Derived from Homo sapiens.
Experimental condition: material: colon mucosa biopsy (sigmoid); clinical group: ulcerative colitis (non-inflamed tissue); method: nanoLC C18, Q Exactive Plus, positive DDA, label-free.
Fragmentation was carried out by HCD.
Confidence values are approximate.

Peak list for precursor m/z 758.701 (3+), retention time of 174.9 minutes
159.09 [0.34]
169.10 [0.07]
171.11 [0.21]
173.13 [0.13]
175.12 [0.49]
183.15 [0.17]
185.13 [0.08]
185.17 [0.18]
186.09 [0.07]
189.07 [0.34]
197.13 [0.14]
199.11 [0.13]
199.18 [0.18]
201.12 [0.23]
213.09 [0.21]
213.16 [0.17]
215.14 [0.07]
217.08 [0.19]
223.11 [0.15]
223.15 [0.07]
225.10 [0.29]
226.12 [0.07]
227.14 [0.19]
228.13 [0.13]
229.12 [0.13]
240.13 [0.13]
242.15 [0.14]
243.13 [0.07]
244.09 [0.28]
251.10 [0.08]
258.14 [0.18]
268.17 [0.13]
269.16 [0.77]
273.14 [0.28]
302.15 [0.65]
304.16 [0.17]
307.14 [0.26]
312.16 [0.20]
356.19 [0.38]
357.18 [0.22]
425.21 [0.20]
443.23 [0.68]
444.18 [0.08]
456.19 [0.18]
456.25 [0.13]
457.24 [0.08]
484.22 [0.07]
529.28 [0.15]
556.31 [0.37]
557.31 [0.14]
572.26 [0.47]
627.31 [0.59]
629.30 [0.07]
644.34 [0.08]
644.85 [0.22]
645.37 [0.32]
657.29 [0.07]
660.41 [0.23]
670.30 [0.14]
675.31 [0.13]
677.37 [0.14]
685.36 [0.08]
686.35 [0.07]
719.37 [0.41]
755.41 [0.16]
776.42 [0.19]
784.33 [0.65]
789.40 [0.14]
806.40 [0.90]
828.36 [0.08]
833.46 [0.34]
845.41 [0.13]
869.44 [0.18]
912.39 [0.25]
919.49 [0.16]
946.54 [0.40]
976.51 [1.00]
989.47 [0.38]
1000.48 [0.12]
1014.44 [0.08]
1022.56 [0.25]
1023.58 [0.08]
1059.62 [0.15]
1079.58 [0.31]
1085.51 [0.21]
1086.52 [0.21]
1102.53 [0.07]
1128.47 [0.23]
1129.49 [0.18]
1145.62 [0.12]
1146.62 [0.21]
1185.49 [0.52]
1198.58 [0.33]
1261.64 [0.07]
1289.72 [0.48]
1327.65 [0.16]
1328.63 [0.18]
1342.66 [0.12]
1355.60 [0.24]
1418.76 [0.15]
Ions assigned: 159.09 W immonium, 228.13 internal GLG, 229.12 b3^2, 240.13 internal GLS-18, 258.14 internal GLS, 269.16 y2, 273.14 a2, 356.19 y3, 425.21 y4-18, 443.23 y4, 457.24 b3, 484.22 internal RDPD, 556.31 y5, 572.26 b4, 719.37 y6, 784.33 b6, 806.40 y7, 912.39 b7, 919.49 y8, 976.51 y9, 1128.47 b9, 1146.62 y11, 1185.49 b10, 1261.64 y12, 1355.60 b12
Best match: NWRDPDQTDGLGLSYLSSHI (high, 99%)
Bonds covered: 15 of 19 | Organism: Homo sapiens | Neutral mass: 2273.081 Da